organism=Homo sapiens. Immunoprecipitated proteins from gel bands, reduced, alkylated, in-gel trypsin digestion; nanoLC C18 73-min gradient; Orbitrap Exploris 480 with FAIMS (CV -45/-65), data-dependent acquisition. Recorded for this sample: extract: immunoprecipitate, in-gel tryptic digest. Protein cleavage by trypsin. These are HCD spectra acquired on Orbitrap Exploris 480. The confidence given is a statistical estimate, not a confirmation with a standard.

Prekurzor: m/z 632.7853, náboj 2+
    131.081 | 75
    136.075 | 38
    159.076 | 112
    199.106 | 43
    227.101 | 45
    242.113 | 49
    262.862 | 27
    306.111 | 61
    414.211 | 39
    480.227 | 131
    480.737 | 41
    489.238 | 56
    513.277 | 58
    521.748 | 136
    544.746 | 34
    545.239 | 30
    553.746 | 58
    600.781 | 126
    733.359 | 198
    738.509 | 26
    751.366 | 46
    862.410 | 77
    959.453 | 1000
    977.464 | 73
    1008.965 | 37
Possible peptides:
1. SAM(ox)PEGYVQE(-h2o)R - 0.85
Monoisotopic mass: 1263.5554 Da
Backbone bonds with an ion: 6 of 10
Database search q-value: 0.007
Precursor neutral mass: 1263.556 Da
Peaks accounted for: 414.211 = y3; 513.277 = y4; 733.359 = y6; 862.410 = y7; 959.453 = y8; 480.227 = y8²⁺; 553.746 = y9²⁺; 159.076 = b2; 306.111 = b3; 521.748 = y9-CH4SO²⁺; 544.746 = y9-H2O²⁺; 545.239 = y9-NH3²⁺; 242.113 = b3-CH4SO; 131.081 = a2; 600.781 = parent-CH4SO²⁺; 199.106 = internal PE-CO; 227.101 = internal PE; 136.075 = imm. Y